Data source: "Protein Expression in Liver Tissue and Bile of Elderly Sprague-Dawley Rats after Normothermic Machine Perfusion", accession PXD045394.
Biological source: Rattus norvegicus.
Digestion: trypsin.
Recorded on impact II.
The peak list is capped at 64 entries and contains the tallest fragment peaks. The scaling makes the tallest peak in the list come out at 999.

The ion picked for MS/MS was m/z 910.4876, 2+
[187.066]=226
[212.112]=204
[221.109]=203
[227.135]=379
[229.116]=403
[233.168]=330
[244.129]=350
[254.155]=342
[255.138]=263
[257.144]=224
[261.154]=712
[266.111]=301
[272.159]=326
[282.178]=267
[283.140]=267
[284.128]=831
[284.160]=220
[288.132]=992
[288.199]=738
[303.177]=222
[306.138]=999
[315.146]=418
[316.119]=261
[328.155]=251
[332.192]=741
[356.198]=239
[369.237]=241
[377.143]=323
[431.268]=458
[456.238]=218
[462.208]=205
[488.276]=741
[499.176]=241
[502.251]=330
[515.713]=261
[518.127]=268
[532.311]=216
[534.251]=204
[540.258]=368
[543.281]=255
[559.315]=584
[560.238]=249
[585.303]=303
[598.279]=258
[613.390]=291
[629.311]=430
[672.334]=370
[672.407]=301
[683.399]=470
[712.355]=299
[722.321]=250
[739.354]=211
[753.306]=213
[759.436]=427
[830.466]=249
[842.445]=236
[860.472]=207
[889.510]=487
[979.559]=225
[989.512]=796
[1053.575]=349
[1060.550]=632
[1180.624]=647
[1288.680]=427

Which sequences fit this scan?
GTFLLDLAETSLAGVANK
Certainty: confident

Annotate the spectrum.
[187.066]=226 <unknown>
[212.112]=204 <unknown>
[221.109]=203 <unknown>
[227.135]=379 <unknown>
[229.116]=403 <unknown>
[233.168]=330 <unknown>
[244.129]=350 <y2-NH3>
[254.155]=342 <unknown>
[255.138]=263 <unknown>
[257.144]=224 <unknown>
[261.154]=712 <y2>
[266.111]=301 <unknown>
[272.159]=326 <int SLA>
[282.178]=267 <unknown>
[283.140]=267 <unknown>
[284.128]=831 <unknown>
[284.160]=220 <unknown>
[288.132]=992 <b3-H2O>
[288.199]=738 <unknown>
[303.177]=222 <unknown>
[306.138]=999 <unknown>
[315.146]=418 <unknown>
[316.119]=261 <unknown>
[328.155]=251 <unknown>
[332.192]=741 <y3>
[356.198]=239 <unknown>
[369.237]=241 <unknown>
[377.143]=323 <unknown>
[431.268]=458 <y4>
[456.238]=218 <unknown>
[462.208]=205 <unknown>
[488.276]=741 <y5>
[499.176]=241 <unknown>
[502.251]=330 <unknown>
[515.713]=261 <unknown>
[518.127]=268 <unknown>
[532.311]=216 <b5>
[534.251]=204 <unknown>
[540.258]=368 <unknown>
[543.281]=255 <unknown>
[559.315]=584 <y6>
[560.238]=249 <unknown>
[585.303]=303 <unknown>
[598.279]=258 <unknown>
[613.390]=291 <unknown>
[629.311]=430 <unknown>
[672.334]=370 <unknown>
[672.407]=301 <y7>
[683.399]=470 <unknown>
[712.355]=299 <unknown>
[722.321]=250 <unknown>
[739.354]=211 <unknown>
[753.306]=213 <unknown>
[759.436]=427 <y8>
[830.466]=249 <unknown>
[842.445]=236 <unknown>
[860.472]=207 <y9>
[889.510]=487 <unknown>
[979.559]=225 <unknown>
[989.512]=796 <y10>
[1053.575]=349 <unknown>
[1060.550]=632 <y11>
[1180.624]=647 <unknown>
[1288.680]=427 <y13>

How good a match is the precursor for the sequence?
A theoretical m/z of 910.4936 puts the error at -6.6 ppm.